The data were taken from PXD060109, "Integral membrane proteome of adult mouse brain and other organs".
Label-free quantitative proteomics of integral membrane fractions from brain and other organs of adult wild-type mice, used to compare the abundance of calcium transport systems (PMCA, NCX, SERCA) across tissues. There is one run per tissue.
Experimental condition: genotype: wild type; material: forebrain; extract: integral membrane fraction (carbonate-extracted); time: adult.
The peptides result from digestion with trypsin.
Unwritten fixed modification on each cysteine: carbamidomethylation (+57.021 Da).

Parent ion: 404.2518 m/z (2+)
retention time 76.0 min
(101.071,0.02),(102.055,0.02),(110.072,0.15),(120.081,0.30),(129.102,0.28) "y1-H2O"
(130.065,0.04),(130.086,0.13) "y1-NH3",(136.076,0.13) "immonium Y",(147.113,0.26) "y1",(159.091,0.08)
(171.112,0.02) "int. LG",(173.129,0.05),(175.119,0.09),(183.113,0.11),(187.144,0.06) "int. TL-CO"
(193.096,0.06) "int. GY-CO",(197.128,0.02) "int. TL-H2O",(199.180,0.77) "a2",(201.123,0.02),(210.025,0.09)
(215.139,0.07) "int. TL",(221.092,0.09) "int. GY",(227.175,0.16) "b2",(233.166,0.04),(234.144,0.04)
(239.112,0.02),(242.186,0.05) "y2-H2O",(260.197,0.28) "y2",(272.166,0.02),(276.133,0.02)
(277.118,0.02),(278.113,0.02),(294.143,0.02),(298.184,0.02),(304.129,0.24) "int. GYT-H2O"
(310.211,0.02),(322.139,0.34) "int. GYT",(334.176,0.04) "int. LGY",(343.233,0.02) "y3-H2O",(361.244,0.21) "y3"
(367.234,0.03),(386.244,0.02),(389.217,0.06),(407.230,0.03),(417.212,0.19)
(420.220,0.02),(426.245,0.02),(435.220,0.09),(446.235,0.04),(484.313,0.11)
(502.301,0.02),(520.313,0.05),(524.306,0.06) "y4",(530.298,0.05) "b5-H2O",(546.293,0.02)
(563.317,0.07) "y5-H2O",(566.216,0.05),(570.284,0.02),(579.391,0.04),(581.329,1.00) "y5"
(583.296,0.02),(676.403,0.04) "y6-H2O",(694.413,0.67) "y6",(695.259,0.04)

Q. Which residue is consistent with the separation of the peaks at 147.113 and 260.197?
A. The two peaks differ by 113.084; this matches leucine or isoleucine (L/I), residue mass 113.084.

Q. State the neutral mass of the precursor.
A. 806.489 Da, from (m/z − 1.00728) × 2.

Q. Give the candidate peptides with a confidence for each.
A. ILGYTLK 0.99

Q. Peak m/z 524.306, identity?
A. Ion: y4. m/z: 524.306. Corresponds to the last 4 residues (YTLK), charge 1+.

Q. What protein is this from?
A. A-type voltage-gated potassium channel KCND1 (Kcnd1, Q03719), residues 314 to 320 (not unique: other genes encoding it, 2).

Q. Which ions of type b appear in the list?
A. b2.

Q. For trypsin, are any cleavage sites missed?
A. Count: 0.